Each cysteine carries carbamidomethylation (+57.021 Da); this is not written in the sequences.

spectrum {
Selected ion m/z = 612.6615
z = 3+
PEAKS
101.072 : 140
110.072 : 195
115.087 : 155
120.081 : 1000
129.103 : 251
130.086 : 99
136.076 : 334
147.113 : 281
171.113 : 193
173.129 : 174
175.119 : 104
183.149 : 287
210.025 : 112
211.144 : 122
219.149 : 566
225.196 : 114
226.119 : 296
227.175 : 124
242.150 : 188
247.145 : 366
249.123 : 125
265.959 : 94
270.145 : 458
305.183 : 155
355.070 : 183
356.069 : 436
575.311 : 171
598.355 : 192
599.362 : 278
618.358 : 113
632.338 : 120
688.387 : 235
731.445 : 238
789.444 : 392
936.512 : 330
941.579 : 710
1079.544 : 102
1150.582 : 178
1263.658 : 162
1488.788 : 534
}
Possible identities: {"VFTPQLATFHELFSAK": 0.90}
Modified residues: none
Elemental formula: C88H130N20O23
Mass error: +0.5 ppm
Cleavages seen: 7 of 15
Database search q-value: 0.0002
Species: Trypanosoma brucei
Precursor neutral mass: 1834.963 Da
Order not fixed by the main ion series: V1-F2, P4-Q5, T8-F13, S14-A15
Ion assignments: 120.081 immonium F, 219.149 a2, 1488.788 y13, 247.145 b2, 147.113 y1, 129.103 y1-18, 110.072 immonium H, 1150.582 y10, 1263.658 y11, 305.183 y3, 101.072 immonium Q, 632.338 y11^2, 1079.544 y9, 130.086 y1-17

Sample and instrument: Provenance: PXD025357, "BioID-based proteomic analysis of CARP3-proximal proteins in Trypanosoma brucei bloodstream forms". Sample origin: Trypanosoma brucei. Sample details: material: cells; time: bloodstream form. The protein sample was treated with trypsin for digestion. Acquisition was done on Q Exactive. Fragment peaks have been charge-reduced to 1+ wherever their charge could be determined.